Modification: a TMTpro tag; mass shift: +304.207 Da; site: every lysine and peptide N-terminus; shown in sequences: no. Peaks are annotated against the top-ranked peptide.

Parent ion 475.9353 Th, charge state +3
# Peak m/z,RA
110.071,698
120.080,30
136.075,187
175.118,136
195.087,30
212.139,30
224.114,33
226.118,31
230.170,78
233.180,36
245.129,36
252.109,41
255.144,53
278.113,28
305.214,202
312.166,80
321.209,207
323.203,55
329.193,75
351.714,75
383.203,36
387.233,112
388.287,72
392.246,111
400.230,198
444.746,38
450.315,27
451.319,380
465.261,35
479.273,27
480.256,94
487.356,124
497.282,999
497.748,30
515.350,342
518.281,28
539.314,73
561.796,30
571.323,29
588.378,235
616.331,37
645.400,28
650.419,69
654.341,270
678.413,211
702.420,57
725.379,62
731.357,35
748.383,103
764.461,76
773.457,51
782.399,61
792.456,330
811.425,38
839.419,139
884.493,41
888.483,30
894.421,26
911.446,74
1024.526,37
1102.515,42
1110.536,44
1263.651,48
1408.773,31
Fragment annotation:
175.118 y1 +R
329.193 y3 +GP
400.230 y4 +A
497.282 y5 +P
748.383 y7 +NH
911.446 y8 +Y
1024.526 y9 +L
515.350 b2 +PL
678.413 b3 +Y
792.456 b4 +N
465.261 b5²⁺ +H
255.144 y2-NH3
312.166 y3-NH3
383.203 y4-NH3
480.256 y5-NH3
731.357 y7-NH3
894.421 y8-NH3
487.356 a2
650.419 a3
764.461 a4
224.114 int(NH-CO)
226.118 int(PAG)
252.109 int(NH)
278.113 int(YN)
110.071 Imm-H
136.075 Imm-Y
305.214 tag ion
Peptide: PLYNHPAGPR
Assignment confidence: 99%
Modified residues: only the fixed ones
Formula: C59[13C]7H101N17[15N]2O16
Theoretical neutral mass: 1424.7849 Da
Error: -0.6 ppm
Explained intensity: 61%
Backbone bonds with an ion: 8 of 9
Protein: Mitochondrial pyruvate carrier 2 (Mpc2, Q9D023)
Organism: Mus musculus

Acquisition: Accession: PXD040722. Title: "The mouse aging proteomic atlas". Sample species: Mus musculus. Digestion was done with trypsin. Spectra were acquired on Orbitrap Fusion Lumos.